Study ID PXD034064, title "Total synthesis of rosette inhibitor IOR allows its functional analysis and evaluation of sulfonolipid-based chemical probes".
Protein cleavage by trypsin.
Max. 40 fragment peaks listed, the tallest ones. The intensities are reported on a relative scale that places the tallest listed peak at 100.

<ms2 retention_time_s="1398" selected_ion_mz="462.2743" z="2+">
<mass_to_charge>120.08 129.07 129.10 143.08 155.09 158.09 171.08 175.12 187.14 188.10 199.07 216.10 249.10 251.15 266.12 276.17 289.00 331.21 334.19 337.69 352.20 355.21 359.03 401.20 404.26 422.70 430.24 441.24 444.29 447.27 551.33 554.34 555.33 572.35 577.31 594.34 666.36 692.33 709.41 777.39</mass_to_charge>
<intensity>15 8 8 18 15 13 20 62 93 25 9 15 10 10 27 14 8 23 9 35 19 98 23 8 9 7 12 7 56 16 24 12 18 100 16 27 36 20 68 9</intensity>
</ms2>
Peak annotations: y1-NH3+ at 158.09, y1+ at 175.12, a2+ at 187.14, int LH at 251.15, int HQ at 266.12, y3+ at 331.21, b3-H2O+ at 334.19, b3+ at 352.20, y6++ at 355.21, y4+ at 444.29, y5-NH3+ at 555.33, y5+ at 572.35, y6+ at 709.41
Putative peptide: TLHQLGVR - almost certain
Modified residues: none | Calculated mass: 922.5348 Da | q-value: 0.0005 | Protein match: Coatomer subunit beta (PTSG_00644, F2TX28) | Position in protein: 383-390 | Protein's organism: Salpingoeca rosetta | Measured neutral mass: 922.534 Da